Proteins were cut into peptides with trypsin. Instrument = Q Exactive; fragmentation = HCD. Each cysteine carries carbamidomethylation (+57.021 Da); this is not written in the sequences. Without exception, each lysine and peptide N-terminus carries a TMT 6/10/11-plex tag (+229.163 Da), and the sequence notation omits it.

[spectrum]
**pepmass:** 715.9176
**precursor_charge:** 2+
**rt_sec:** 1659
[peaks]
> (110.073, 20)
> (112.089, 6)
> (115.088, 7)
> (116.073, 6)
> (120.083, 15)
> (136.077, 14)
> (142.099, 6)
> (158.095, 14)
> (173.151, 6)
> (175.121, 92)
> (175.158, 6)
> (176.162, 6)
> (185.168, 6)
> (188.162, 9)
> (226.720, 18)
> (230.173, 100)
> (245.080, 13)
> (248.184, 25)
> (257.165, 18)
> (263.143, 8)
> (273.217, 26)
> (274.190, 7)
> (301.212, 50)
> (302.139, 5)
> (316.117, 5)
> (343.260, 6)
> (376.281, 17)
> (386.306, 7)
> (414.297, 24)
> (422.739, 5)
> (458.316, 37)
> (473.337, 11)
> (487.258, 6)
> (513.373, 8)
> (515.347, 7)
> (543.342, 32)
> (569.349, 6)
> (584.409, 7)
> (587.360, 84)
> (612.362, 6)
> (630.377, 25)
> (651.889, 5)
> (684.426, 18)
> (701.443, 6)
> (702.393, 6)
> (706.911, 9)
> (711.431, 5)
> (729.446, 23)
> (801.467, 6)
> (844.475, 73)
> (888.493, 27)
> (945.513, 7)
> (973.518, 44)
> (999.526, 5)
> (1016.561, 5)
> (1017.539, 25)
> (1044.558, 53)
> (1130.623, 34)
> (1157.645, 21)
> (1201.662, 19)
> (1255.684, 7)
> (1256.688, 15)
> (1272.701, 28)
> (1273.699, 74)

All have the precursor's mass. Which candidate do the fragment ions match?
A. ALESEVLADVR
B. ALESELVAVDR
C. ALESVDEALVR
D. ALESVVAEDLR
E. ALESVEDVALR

C

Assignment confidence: 99%
Matched peaks:
175.121  y1
274.190  y2
458.316  y4
587.360  y5
702.393  y6
801.467  y7
888.493  y8
1017.539  y9
1130.623  y10
301.212  b1
414.297  b2
543.342  b3
630.377  b4
729.446  b5
844.475  b6
973.518  b7
1044.558  b8
1157.645  b9
158.095  y1-NH3
257.165  y2-NH3
569.349  y5-H2O
999.526  y9-H2O
612.362  b4-H2O
711.431  b5-H2O
273.217  a1
386.306  a2
515.347  a3
701.443  a5
945.513  a7
1016.561  a8
706.911  precursor-H2O++
245.080  DE internal
302.139  SVD internal
316.117  DEA internal
112.089  immonium R-NH3
230.173  cleaved tag